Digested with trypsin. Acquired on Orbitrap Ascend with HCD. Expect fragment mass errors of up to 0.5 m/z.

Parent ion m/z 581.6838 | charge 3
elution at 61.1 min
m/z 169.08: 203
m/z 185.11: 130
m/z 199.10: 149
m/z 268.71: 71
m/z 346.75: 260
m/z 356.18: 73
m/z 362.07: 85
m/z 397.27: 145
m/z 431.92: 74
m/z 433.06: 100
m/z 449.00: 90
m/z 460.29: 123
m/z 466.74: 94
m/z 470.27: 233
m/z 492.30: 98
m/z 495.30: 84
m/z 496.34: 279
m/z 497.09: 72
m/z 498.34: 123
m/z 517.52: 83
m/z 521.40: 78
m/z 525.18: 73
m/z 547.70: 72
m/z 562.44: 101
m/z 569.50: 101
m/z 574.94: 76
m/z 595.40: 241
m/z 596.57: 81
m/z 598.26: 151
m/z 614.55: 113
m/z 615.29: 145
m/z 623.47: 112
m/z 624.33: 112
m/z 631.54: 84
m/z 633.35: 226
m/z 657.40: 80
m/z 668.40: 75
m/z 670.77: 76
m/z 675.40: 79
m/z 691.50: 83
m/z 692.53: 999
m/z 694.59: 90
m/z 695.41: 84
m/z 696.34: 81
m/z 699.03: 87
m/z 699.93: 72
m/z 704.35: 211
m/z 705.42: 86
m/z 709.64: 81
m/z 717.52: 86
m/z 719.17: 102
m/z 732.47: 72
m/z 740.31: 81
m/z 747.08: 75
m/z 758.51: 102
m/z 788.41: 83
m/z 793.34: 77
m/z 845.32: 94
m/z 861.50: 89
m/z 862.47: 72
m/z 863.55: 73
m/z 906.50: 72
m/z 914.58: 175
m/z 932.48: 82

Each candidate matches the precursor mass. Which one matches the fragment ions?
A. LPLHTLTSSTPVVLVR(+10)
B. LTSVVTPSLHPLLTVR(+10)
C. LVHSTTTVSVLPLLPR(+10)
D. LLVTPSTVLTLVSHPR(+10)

(A)
b and y ions matched in the spectrum: 14 for A, 4 for B, 3 for C and 5 for D.

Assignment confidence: 99%
Ion assignments: y1 (185.11), y3++ (199.10), y6++ (346.75), y3 (397.27), y8-H2O++ (431.92), b9-H2O++ (466.74), y4 (496.34), b5 (562.44), b11++ (574.94), y5 (595.40), y5 iso1 (596.57), b12-H2O++ (615.29), b12++ (624.33), b6-H2O (657.40), y6 (692.53), b9-H2O (932.48)